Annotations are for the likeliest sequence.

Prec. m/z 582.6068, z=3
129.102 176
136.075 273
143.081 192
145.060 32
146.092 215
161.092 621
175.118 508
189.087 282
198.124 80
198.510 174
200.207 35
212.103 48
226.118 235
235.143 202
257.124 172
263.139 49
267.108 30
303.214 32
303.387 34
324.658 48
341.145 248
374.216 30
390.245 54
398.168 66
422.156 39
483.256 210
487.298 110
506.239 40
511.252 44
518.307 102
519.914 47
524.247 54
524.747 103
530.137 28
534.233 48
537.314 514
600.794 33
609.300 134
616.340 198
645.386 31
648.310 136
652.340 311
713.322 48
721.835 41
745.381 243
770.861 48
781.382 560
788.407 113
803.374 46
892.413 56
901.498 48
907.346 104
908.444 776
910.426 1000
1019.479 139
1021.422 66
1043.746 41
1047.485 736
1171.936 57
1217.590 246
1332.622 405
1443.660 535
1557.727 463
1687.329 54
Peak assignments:
175.118 y1 +R
303.214 y2 +K
390.245 y3 +S
537.314 y4 +F
652.340 y5 +D
781.382 y6 +E
910.426 y7 +E
1047.485 y8 +H
524.247 y8(2+)
1217.590 y10 +GL
609.300 y10(2+)
1332.622 y11 +D
1557.727 y13 +PQ
519.914 y13(3+)
189.087 b2 +TS
892.413 y7-H2O
1443.660 y12-NH3
721.835 y12-H2O(2+)
770.861 y13-NH3(2+)
161.092 a2
198.124 PQ-CO internal
226.118 PQ internal
267.108 HE internal
341.145 PQD internal
398.168 PQDG internal
511.252 PQDGL internal
648.310 PQDGLH internal
Top hit: TSPQDGLHEEDFSKR (confidence 99%)
Chemical formula: C73H112N22O28
Matched intensity: 63%
Stretches of unproven order: T1-S2, P3-Q4, G6-L7

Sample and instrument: The sample was obtained from Schistosoma mansoni. Conditions of this sample: material: esophageal fragment of adult worm; time: adult, 45 days after mouse infection. The proteins underwent trypsin digestion. MS/MS acquired on Q Exactive HF.